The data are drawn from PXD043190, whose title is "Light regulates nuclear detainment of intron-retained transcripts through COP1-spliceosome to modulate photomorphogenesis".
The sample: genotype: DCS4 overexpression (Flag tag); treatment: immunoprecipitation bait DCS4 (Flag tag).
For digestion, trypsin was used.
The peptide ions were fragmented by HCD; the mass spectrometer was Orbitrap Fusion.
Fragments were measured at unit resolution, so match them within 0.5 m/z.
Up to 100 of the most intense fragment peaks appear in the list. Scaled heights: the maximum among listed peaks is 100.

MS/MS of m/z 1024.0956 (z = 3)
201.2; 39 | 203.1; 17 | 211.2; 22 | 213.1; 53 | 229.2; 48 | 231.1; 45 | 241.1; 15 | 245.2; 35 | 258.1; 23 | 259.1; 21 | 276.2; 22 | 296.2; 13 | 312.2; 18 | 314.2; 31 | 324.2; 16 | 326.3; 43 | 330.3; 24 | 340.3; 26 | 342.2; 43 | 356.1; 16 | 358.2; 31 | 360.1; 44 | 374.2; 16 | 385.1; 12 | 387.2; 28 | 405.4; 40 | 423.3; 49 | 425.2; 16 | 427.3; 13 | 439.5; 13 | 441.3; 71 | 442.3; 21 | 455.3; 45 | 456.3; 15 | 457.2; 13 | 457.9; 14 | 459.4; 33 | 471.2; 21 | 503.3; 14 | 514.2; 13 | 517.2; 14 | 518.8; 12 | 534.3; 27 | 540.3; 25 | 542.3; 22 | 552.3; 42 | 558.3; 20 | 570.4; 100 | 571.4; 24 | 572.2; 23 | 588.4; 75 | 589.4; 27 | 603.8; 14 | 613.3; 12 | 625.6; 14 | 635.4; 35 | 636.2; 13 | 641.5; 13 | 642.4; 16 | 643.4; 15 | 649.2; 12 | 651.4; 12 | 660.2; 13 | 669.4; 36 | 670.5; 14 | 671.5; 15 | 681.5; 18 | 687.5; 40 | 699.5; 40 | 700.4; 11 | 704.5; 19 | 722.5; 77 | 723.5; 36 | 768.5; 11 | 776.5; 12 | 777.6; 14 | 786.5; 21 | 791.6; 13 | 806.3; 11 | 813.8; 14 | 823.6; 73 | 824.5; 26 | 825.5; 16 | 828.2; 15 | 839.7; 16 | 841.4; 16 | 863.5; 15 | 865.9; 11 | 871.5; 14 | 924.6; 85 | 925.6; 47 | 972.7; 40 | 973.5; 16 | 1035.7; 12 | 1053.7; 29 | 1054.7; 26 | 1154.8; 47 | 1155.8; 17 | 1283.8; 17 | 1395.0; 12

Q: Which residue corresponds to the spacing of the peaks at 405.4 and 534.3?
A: With a residue mass of 129.0, glutamate (E) matches the gap of 128.9.

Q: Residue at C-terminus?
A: Lysine, written K.

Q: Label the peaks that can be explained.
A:
m/z 570.4: b5-H2O
m/z 924.6: y8
m/z 722.5: y6
m/z 588.4: b5
m/z 823.6: y7
m/z 441.3: b4-H2O
m/z 229.2: b2
m/z 1154.8: y10
m/z 925.6: y8 13C
m/z 405.4: y3
m/z 687.5: b6
m/z 723.5: y6 13C
m/z 635.4: y5
m/z 459.4: b4
m/z 358.2: b3
m/z 1053.7: y9
m/z 534.3: y4
m/z 589.4: b5 13C
m/z 824.5: y7 13C
m/z 340.3: b3-H2O
m/z 330.3: a3
m/z 571.4: b5-H2O 13C
m/z 276.2: y2
m/z 442.3: b4-H2O 13C
m/z 704.5: y6-H2O
m/z 1155.8: y10 13C
m/z 1283.8: y11

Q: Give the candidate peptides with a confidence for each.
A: EVETEVPVEEDESADEETETTSTEEEK
Estimated probability: 0.98
Close rivals: none

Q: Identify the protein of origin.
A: Endoplasmin homolog (HSP90-7, Q9STX5), residues 287 to 313 (shared; other genes: 3).

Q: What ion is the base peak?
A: The signal at m/z 570.4 is annotated b5-H2O: the first 5 residues (EVETE), charge 1+ after loss of water.